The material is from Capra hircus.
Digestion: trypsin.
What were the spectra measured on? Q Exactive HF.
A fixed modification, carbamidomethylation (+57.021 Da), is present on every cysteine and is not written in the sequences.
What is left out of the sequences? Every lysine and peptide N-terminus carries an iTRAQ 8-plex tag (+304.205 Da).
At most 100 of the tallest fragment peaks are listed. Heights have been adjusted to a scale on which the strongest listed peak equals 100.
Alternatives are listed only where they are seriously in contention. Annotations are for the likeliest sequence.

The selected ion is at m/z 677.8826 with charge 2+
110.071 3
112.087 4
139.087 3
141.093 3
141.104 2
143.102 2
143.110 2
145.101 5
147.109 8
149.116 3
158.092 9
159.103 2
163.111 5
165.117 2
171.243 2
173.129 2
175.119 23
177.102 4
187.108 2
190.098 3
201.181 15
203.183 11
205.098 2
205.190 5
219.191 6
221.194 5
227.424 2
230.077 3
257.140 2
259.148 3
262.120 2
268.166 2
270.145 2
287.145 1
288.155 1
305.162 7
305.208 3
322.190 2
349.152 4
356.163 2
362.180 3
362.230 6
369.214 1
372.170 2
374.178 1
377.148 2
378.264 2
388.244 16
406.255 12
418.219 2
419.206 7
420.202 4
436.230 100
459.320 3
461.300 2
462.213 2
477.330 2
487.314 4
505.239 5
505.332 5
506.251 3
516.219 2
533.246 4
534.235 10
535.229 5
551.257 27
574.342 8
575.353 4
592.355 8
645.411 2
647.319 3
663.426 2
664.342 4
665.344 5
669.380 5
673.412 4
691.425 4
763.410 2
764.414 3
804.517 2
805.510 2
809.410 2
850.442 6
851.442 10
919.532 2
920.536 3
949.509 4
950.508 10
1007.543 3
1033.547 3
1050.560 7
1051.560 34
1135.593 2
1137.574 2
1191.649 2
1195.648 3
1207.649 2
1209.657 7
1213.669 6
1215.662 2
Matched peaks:
m/z 436.230: y4
m/z 551.257: y5
m/z 175.119: y1
m/z 406.255: b1
m/z 534.235: y5-NH3
m/z 158.092: y1-NH3
m/z 574.342: b3-H2O
m/z 592.355: b3
m/z 419.206: y4-NH3
m/z 305.162: y2-NH3
m/z 850.442: y8
m/z 505.332: b2
m/z 669.380: precursor-NH3²⁺
m/z 112.087: imm. R-NH3
m/z 691.425: b4
m/z 673.412: b4-H2O
m/z 664.342: y6
m/z 949.509: y9
m/z 487.314: b2-H2O
m/z 177.102: int GF-CO
m/z 362.180: y3-NH3
m/z 647.319: y6-NH3
m/z 230.077: int N(+0.98)GG
m/z 804.517: b5
m/z 262.120: int GGF
m/z 763.410: y7
m/z 377.148: int N(+0.98)GGF
m/z 205.098: int GF
m/z 477.330: a2
m/z 919.532: b6
m/z 378.264: a1
m/z 322.190: y2
m/z 187.108: int VS
m/z 418.219: y4-H2O
Top hit: TVSVLN(+0.98)GGFR, confident
Mods: deamidation on N6
Formula: C53[13C]7H99N16[15N]O18
Intensity explained: 51%
Bonds covered: 8 of 9
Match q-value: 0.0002